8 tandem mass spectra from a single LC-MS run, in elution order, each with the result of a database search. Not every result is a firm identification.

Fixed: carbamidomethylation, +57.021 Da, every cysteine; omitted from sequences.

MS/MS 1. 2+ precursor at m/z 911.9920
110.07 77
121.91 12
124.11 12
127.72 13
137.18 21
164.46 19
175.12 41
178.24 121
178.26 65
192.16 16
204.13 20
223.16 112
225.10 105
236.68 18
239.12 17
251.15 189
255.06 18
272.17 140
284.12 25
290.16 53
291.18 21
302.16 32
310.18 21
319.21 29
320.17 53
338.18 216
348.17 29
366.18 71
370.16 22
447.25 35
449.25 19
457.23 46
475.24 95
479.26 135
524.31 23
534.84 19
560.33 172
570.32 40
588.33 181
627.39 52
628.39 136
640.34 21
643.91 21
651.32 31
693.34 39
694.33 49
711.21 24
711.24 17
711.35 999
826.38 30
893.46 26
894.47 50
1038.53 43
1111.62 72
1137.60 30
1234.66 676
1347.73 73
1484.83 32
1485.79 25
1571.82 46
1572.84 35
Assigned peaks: 175.12 y1 +R; 711.35 y7; 826.38 y8 +D; 1038.53 y10 +IV; 1137.60 y11 +V; 1234.66 y12 +P; 1347.73 y13 +L; 1571.82 y15 +SH; 251.15 b2 +HL; 338.18 b3 +S; 475.24 b4 +H; 588.33 b5 +L; 1111.62 b10; 693.34 y7-18; 694.33 y7-17; 320.17 b3-18; 457.23 b4-18; 570.32 b5-18; 1572.84 b15-18; 223.16 a2; 447.25 a4; 560.33 a5; 225.10 internal SH; 110.07 immonium H
Suggested sequence: HLSHLPVIVDPSHGTGR at M+1
Confidence in the match: 99%
Also possible: none
Mods: none; Theoretical neutral mass: 1820.9646 Da

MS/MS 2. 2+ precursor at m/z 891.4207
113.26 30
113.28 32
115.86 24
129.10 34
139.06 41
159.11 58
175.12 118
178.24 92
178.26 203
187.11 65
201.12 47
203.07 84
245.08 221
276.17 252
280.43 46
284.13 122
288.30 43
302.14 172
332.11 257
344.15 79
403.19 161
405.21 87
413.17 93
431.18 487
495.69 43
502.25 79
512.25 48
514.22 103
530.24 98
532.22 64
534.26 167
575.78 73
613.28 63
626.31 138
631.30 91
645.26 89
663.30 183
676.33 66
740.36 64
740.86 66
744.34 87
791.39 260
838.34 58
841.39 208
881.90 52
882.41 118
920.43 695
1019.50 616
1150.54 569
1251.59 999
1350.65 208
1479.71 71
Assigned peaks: 175.12 y1 +R; 276.17 y2 +T; 405.21 y3 +E; 534.26 y4 +E; 663.30 y5 +E; 791.39 y6 +K; 920.43 y7 +E; 1019.50 y8 +V; 1150.54 y9 +M; 575.78 y9^2+; 1251.59 y10 +T; 626.31 y10^2+; 1350.65 y11 +V; 1479.71 y12 +E; 740.36 y12^2+; 841.39 y14^2+ +SD; 187.11 b2 +VS; 302.14 b3 +D; 431.18 b4 +E; 530.24 b5 +V; 631.30 b6 +T; 284.13 b3-18; 413.17 b4-18; 512.25 b5-18; 613.28 b6-18; 744.34 b7-18; 159.11 a2; 403.19 a4; 502.25 a5; 881.90 prec-18^2+; 882.41 prec-17^2+; 201.12 internal VT; 203.07 internal SD; 245.08 internal DE; 332.11 internal SDE; 344.15 internal DEV; 740.86 y12^2+ M+1
Suggested sequence: VSDEVTMVEKEEETR at M+1
Confidence in the match: 99%
Also possible: none
Mods: none; Theoretical neutral mass: 1779.8197 Da

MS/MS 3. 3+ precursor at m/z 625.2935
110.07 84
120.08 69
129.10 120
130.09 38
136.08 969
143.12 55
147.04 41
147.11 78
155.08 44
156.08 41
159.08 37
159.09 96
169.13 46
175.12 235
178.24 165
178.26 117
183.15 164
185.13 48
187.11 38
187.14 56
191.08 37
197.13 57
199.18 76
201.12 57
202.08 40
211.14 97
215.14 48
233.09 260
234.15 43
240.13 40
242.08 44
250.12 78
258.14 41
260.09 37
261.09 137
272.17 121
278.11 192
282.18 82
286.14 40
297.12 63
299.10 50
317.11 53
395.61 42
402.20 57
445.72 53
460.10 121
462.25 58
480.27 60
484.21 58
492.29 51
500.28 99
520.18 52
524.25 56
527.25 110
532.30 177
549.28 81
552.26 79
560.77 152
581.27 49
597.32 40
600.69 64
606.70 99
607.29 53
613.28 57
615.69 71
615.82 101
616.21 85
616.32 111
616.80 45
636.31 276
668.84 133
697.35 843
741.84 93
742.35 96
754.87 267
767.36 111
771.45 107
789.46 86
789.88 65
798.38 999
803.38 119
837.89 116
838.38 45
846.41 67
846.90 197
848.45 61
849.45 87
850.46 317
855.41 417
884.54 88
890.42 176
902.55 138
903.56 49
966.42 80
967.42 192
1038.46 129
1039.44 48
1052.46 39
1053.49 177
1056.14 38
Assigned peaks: 175.12 y1 +R; 850.46 y7; 532.30 y9^2+ +GR; 668.84 y12^2+ +SGE; 697.35 y13^2+ +G; 754.87 y14^2+ +D; 798.38 y15^2+ +S; 855.41 y16^2+ +N; 278.11 b2 +YN; 616.32 y11-18^2+; 789.88 y15-17^2+; 846.41 y16-18^2+; 846.90 y16-17^2+; 261.09 b2-17; 250.12 a2; 169.13 internal PV-28; 197.13 internal PV; 202.08 internal NS; 242.08 internal SDG-18; 260.09 internal SDG; 299.10 internal NSD-18; 317.11 internal NSD; 120.08 immonium F; 136.08 immonium Y
Suggested sequence: YNSDGSGEGRPVFFNAR at M+1
Confidence in the match: 99%
Also possible: none
Mods: none; Theoretical neutral mass: 1871.8551 Da

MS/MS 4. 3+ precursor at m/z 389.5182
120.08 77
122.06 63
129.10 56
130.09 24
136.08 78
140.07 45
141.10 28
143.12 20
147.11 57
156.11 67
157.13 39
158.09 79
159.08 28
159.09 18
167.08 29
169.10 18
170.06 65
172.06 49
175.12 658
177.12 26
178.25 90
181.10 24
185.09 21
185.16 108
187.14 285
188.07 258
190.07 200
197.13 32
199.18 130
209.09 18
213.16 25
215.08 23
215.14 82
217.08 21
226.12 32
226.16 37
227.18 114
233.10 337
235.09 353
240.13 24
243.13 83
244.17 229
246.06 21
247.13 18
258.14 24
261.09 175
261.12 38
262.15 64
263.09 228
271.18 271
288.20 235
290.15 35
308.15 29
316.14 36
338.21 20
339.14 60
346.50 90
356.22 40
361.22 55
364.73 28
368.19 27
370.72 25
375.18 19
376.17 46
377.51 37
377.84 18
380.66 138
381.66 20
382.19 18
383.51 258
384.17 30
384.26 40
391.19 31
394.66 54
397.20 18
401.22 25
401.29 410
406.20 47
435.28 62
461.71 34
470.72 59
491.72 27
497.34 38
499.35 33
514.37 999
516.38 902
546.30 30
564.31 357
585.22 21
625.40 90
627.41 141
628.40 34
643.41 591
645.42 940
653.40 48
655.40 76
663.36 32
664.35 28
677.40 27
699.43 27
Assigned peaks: none made
Suggested sequence: not identified

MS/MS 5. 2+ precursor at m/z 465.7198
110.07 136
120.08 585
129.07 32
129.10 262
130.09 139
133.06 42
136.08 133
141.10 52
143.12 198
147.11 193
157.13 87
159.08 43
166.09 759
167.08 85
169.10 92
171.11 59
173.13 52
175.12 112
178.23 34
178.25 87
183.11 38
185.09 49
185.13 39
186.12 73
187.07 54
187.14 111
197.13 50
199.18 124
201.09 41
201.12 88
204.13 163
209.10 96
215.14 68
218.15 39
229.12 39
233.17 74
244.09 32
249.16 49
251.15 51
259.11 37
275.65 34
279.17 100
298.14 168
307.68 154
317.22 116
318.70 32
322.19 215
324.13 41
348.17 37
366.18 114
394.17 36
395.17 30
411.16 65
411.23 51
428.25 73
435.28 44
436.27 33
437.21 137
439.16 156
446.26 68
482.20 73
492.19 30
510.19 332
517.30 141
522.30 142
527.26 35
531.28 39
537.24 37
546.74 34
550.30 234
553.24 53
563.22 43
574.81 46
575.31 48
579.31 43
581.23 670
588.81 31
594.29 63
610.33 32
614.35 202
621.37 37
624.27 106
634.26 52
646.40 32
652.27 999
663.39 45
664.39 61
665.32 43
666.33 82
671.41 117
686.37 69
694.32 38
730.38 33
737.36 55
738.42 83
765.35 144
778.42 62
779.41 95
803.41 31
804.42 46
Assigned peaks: 166.09 y1 +F; 279.17 y2 +L; 187.07 b2 +DA; 439.16 b4 +DH; 510.19 b5 +A; 581.23 b6 +A; 652.27 b7 +A; 765.35 b8 +L; 492.19 b5-18; 563.22 b6-18; 634.26 b7-18; 159.08 a2; 411.16 a4; 482.20 a5; 553.24 a6; 624.27 a7; 737.36 a8; 324.13 internal ADH; 395.17 internal ADHA; 110.07 immonium H; 120.08 immonium F
Suggested sequence: DADHAAALF
Confidence in the match: 98%
Also possible: none
Mods: none; Theoretical neutral mass: 929.4243 Da; Cleavage: one end was not made by the enzyme

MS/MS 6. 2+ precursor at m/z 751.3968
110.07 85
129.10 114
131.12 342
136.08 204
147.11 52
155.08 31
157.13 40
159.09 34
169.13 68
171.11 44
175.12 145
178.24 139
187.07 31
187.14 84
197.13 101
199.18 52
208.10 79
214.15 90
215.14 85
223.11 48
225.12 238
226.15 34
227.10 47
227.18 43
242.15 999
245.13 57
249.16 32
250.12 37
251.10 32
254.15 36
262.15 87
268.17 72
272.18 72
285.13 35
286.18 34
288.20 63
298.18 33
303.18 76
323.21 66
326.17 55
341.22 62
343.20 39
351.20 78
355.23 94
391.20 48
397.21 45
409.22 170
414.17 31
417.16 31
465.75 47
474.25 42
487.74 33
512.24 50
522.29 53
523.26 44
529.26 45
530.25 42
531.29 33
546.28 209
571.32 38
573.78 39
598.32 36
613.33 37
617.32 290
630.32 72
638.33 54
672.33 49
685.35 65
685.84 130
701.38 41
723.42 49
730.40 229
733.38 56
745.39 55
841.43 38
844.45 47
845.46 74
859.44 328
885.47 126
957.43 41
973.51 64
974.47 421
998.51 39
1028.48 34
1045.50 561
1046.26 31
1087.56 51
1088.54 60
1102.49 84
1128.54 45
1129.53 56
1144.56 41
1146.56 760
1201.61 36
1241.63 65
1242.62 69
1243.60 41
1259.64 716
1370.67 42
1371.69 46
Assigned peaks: 175.12 y1 +R; 262.15 y2 +S; 409.22 y3 +F; 546.28 y4 +H; 617.32 y5 +A; 730.40 y6 +L; 859.44 y7 +E; 974.47 y8 +D; 487.74 y8^2+; 1045.50 y9 +A; 523.26 y9^2+; 1146.56 y10 +T; 573.78 y10^2+; 1259.64 y11 +L; 630.32 y11^2+; 242.15 b2 +LQ; 355.23 b3 +L; 529.26 y4-17; 841.43 y7-18; 957.43 y8-17; 1028.48 y9-17; 1128.54 y10-18; 1129.53 y10-17; 1241.63 y11-18; 1242.62 y11-17; 1370.67 y12-17; 685.35 y12-18^2+; 685.84 y12-17^2+; 225.12 b2-17; 214.15 a2; 187.07 internal AD; 187.14 internal LT-28; 197.13 internal LT-18; 215.14 internal LT; 268.17 internal LTA-18; 286.18 internal LTA; 343.20 internal QLT; 417.16 internal TADE; 110.07 immonium H
Suggested sequence: LQLTADELAHFSR at M+1
Confidence in the match: 99%
Also possible: none
Mods: none; Theoretical neutral mass: 1499.7732 Da

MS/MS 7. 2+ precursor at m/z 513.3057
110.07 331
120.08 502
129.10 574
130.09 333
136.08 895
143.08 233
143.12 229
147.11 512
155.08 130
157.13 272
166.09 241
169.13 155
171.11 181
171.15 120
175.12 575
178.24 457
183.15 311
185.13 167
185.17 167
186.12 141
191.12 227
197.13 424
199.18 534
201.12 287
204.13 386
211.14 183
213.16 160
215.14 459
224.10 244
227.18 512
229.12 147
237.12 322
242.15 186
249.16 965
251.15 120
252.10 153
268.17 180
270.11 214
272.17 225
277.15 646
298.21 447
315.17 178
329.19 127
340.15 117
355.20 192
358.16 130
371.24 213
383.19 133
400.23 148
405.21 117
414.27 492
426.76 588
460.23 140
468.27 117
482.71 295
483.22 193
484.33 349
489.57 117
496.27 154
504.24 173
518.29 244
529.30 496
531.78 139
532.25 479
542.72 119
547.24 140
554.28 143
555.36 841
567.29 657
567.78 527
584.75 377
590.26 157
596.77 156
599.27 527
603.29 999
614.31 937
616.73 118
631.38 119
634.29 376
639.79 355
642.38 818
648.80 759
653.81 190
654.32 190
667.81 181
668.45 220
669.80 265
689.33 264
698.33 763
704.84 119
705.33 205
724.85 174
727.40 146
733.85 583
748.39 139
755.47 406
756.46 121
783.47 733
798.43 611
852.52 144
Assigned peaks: 175.12 y1 +R; 272.17 y2 +P; 371.24 y3 +V; 484.33 y4 +L; 555.36 y5 +A; 668.45 y6 +I; 783.47 y7 +D; 358.16 b3 +EID; 340.15 b3-18; 215.14 a2
Suggested sequence: EIDIALVPR
Confidence in the match: 90%
Also possible: none
Mods: none; Theoretical neutral mass: 1024.5917 Da; Cleavage: one end was not made by the enzyme

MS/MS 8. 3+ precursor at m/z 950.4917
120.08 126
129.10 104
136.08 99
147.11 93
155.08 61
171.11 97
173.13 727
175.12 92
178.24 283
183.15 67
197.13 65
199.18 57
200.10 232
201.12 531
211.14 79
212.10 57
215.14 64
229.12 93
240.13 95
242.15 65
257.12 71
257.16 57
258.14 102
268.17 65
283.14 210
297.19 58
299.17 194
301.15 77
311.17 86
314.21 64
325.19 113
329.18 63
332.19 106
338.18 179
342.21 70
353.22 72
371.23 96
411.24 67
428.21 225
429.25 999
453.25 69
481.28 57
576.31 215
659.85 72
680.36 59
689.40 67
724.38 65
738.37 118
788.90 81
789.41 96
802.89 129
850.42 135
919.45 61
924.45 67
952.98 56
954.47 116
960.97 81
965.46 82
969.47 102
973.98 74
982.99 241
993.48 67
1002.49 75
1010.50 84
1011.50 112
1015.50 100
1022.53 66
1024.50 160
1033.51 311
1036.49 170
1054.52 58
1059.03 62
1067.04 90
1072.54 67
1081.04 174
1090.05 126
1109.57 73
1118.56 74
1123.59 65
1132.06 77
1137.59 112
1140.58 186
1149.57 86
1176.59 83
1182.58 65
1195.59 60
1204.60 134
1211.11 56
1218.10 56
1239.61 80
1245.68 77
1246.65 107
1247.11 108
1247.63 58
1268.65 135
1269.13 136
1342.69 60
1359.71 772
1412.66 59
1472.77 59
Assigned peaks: 147.11 y1 +K; 332.19 y3 +GQ; 429.25 y4 +P; 576.31 y5 +F; 689.40 y6 +L; 1245.68 y12; 1412.66 y13 +E[Cation:Ca]; 954.47 y18^2+; 982.99 y19^2+ +G; 1033.51 y20^2+ +T; 1090.05 y21^2+ +I; 1140.58 y22^2+ +T; 1204.60 y24^2+ +GA; 1268.65 y26^2+ +GA; 201.12 b2 +SL; 314.21 b3 +L; 371.23 b4 +G; 129.10 y1-18; 257.16 y2-18; 258.14 y2-17; 411.24 y4-18; 973.98 y19-18^2+; 1024.50 y20-18^2+; 1081.04 y21-18^2+; 1132.06 y22-17^2+; 1195.59 y24-18^2+; 353.22 b4-18; 481.28 b6-18; 173.13 a2; 155.08 internal GP; 171.11 internal LG; 197.13 internal TI-18; 200.10 internal AGA; 215.14 internal TI; 229.12 internal VE; 242.15 internal LGA; 257.12 internal GAGA; 268.17 internal PAV; 283.14 internal PGQ; 299.17 internal LGAG; 301.15 internal AGAT; 325.19 internal GPAV; 120.08 immonium F
Suggested sequence: SLLGAGATITGPAVVEEPASSTLLFPGQK with a calcium ion in place of two protons (+37.947 Da); the site is not settled
Confidence in the match: 90%
Also possible: none

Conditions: Organism of origin: Moorella thermoacetica ATCC 39073. Sample conditions: strain: ATCC 39073. Digest: trypsin. The fragmentation method was HCD, and the measurements were made on Orbitrap Fusion Lumos.